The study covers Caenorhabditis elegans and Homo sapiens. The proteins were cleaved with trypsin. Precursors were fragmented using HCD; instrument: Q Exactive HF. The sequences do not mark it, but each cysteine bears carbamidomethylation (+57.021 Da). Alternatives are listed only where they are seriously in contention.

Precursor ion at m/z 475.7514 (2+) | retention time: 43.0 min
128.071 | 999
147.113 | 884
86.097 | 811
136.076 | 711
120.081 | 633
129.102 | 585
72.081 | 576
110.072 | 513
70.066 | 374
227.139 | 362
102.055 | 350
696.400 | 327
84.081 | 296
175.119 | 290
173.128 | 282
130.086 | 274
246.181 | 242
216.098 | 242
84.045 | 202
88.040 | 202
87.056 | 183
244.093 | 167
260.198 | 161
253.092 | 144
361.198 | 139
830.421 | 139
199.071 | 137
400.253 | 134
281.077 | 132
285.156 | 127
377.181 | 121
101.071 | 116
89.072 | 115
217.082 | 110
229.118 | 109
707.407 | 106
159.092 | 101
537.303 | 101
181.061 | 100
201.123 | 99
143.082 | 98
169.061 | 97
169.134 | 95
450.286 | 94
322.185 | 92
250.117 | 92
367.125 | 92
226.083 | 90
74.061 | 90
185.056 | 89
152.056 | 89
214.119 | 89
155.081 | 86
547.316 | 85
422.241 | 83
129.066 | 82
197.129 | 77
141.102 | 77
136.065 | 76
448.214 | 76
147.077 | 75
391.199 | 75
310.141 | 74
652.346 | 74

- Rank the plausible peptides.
  NEAVNYIK
P(correct): 0.98

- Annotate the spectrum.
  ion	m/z
y1	147.113
y2	260.198
y4	537.303
y6	707.407
b2	244.093
y1-H2O	129.102
y1-NH3	130.086
b2-H2O	226.083
a1	87.056
a2	216.098
int AVN	285.156
int VNY	377.181
int NYI	391.199
imm V	72.081
imm E-H2O	84.045
imm K-NH3	84.081
imm L/I	86.097
imm E	102.055
imm Y	136.076

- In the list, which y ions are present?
  y1, y2, y4 and y6.

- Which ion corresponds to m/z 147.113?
  The signal at m/z 147.113 is annotated y1: the last residue (K), charge 1+.

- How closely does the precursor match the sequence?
  Theoretical m/z 475.7507; mass error +1.4 ppm.